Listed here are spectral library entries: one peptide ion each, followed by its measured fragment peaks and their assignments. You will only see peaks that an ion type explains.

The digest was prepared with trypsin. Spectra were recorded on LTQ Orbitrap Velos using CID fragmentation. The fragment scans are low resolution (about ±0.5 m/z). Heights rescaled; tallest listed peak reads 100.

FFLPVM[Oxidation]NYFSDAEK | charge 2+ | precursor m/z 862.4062
267.13 4 a2+
295.06 9 b2+
408.14 5 b3+
549.27 3 y5+
658.89 100 y11++
696.33 5 y6+
715.46 65 y12++
751.37 2 b6+
788.84 2 y13++
973.48 5 y8+
1028.56 2 b8+
1120.50 6 y9+
1121.59 2 y9+ M+1
1175.61 2 b9+
1316.66 71 y11+
1317.64 22 y11+ M+1
1429.70 5 y12+
Probability correct: 99%

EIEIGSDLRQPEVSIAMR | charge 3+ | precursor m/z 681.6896
354.18 6 b3-H2O+
372.30 3 b3+
467.25 5 b4-H2O+
577.38 10 y5+
650.56 14 y11++
707.93 7 y12++
751.66 14 y13++
780.16 100 y14++
836.72 26 y15++
900.99 19 y16++
Probability correct: 99%

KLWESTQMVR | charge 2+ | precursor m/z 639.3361
242.19 5 b2+
405.22 7 y3+
428.24 9 b3+
518.81 7 y8++
533.15 8 y4+
540.26 9 b4-NH3+
557.39 9 b4+
558.27 4 b4+ M+1
626.50 4 b5-H2O+
627.42 7 b5-NH3+
630.08 45 precursor-H2O++
634.41 5 y5+
721.41 41 y6+
722.47 13 y6+ M+1
850.45 43 y7+
851.42 15 y7+ M+1
873.54 3 b7+
1036.54 100 y8+
1037.52 45 y8+ M+1
1103.61 12 b9+
1104.54 7 b9+ M+1
1149.60 46 y9+
1150.65 18 y9+ M+1
Probability correct: 99%